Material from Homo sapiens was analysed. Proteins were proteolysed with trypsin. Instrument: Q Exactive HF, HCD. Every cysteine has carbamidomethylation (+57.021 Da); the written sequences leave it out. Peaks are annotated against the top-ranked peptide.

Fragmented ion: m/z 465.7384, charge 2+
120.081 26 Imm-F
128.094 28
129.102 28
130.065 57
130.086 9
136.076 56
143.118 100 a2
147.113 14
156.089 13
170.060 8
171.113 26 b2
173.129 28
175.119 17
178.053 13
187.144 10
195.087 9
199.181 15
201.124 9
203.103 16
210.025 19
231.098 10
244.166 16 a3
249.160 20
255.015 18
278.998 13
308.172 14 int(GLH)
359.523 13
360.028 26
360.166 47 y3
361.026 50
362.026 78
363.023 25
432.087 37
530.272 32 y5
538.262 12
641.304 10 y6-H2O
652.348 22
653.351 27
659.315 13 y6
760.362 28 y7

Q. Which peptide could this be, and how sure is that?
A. {"GLTEGLHGF": "firm"}

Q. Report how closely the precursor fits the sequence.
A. Error +1.7 ppm vs. calculated m/z 465.7376.

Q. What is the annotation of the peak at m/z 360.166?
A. That's y3 at m/z 360.166, in other words the last 3 residues (HGF), charge 1+.